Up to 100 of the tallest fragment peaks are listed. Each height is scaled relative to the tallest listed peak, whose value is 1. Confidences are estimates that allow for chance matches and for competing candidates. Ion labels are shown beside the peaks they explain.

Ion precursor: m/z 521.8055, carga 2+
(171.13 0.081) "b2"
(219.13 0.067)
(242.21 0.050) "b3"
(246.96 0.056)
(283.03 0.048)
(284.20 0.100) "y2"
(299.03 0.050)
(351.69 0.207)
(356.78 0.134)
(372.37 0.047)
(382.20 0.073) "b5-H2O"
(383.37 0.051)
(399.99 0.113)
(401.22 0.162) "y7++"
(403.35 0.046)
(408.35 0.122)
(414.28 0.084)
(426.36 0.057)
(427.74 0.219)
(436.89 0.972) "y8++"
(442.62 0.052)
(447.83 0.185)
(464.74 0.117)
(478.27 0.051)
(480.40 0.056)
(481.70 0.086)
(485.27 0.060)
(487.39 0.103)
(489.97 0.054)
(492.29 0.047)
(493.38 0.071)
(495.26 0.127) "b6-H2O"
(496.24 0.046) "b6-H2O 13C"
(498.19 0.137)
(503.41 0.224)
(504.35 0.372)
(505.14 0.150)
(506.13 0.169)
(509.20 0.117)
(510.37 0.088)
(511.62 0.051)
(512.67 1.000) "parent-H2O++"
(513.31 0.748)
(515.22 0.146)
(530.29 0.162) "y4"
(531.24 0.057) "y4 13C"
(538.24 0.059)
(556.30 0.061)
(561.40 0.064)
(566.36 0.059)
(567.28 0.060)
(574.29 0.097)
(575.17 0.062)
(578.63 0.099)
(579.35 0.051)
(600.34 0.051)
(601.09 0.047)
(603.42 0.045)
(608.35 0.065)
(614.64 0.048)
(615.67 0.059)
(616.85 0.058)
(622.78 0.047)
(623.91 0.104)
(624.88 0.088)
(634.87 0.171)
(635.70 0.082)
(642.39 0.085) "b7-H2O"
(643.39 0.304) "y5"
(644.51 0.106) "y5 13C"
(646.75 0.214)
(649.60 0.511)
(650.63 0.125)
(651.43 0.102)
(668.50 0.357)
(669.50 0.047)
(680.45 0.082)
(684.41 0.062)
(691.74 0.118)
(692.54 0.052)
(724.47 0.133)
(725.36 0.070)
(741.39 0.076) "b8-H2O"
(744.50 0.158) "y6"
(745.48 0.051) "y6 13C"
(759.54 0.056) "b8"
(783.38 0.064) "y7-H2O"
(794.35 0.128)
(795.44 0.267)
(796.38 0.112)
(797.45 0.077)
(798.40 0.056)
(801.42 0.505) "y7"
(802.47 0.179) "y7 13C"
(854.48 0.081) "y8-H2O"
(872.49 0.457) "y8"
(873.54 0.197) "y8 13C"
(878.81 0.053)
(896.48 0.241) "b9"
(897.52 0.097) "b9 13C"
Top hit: GLAGTLFVHK, confident, 99%
PTMs: none
Chemical formula: C49H79N13O12
Theoretical neutral mass: 1041.5971 Da
Matched intensity: 39%
Bonds covered: 7 of 9
Protein match: 3,4-dihydroxy-2-butanone kinase (KP509_04G100300, A0A8T2UVN3)
Protein positions: 155-164
Protein's organism: Ceratopteris richardii
Measured neutral mass: 1041.596 Da
Residues whose order the peaks leave open: G1-L2, F7-V8

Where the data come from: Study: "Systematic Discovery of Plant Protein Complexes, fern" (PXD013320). In terms of species, the sample is from Ceratopteris richardii. Sample details: run type: fraction series; material: frond extract; extract: native extract, size exclusion chromatography. Cleaved with trypsin. Spectra from Orbitrap Fusion. The fragment scans are low resolution (about ±0.5 m/z).